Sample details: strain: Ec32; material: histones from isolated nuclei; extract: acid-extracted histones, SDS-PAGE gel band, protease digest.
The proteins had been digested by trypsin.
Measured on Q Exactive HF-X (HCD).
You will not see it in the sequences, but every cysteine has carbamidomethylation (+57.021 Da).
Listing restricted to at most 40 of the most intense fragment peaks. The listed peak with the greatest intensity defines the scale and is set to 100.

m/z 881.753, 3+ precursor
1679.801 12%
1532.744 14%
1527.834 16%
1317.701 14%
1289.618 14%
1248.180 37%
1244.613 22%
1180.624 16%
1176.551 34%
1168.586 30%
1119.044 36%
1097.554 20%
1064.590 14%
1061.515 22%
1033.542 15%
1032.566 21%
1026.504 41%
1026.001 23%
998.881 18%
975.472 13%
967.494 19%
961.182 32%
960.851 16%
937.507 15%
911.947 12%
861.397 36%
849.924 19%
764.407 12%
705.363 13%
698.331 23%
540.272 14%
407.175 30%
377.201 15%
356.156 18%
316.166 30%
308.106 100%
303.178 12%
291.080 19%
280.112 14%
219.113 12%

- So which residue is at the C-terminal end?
  Lysine, K.

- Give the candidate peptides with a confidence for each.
  1) FCVWTQAAFDKLDSIYGTYTEK 99%

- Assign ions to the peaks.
  219.113	internal AF
280.112	a2
308.106	b2
377.201	y3
407.175	b3
540.272	y4
698.331	y6
861.397	y7
975.472	y17 2+
1026.001	y18 2+
1026.504	y18 2+ isotope
1061.515	y9
1119.044	y19 2+
1168.586	y20 2+
1176.551	y10
1289.618	y11
1532.744	y13
1679.801	y14